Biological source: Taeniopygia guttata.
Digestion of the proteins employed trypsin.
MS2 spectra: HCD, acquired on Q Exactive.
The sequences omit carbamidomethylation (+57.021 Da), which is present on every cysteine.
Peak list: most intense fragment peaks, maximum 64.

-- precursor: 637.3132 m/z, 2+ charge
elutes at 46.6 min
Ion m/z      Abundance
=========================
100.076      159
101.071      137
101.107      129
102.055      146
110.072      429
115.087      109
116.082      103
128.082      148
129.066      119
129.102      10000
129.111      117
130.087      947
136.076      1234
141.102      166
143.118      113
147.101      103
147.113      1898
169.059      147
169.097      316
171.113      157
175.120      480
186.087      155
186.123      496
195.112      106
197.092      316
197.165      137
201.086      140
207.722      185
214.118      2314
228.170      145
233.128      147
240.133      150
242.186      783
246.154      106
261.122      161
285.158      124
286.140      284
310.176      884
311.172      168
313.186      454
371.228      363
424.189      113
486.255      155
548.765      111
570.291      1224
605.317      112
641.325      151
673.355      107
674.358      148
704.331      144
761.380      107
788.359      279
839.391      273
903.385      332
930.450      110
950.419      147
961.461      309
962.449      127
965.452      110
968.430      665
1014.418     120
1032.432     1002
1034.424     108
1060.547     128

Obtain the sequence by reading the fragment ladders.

The precursor ion at m/z 637.3132 carries charge 2+, so its neutral mass is 1272.612 Da.

y-ion series, C-terminus onward, starting at 19.018 (water plus a proton):
y1 147.113: +128.095 = K
y2 310.176: +163.063 = Y
y4 570.291: +260.115 = a gap that could be L/I + M(+15.99), or P + Y
y5 641.325: +71.034 = A
y6 788.359: +147.034 = M(+15.99)
y7 903.385: +115.026 = D
y8 1032.432: +129.047 = E
MH+ - last y ion: 241.19 = a gap that could be K + L/I

Start at 1.007 (a proton) and follow the b series from the N-terminus:
b2 242.186: +241.179 = a gap that could be K + L/I
b3 371.228: +129.042 = E
b4 486.255: +115.027 = D
b6 704.331: +218.076 = a gap that could be A + M(+15.99), or M + S

These singly charged ions give only part of the sequence: [241.179 Da]EDM(+15.99)A[260.115 Da]YK.

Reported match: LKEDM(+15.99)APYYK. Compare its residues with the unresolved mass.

241.179: LK, 241.179 by calculation
260.115: PY, 260.116 by calculation
Whole peptide: calculated 1272.606 Da, measured 1272.612.

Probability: 99%
Identified fragments: 147.113 (y1); 310.176 (y2); 570.291 (y4); 641.325 (y5); 788.359 (y6); 903.385 (y7); 1032.432 (y8); 242.186 (b2); 371.228 (b3); 486.255 (b4); 704.331 (b6); 129.102 (y1-H2O); 130.087 (y1-NH3); 839.391 (y7-CH4SO); 968.430 (y8-CH4SO); 1014.418 (y8-H2O); 424.189 (int. PYY); 101.107 (immonium K); 102.055 (immonium E); 136.076 (immonium Y)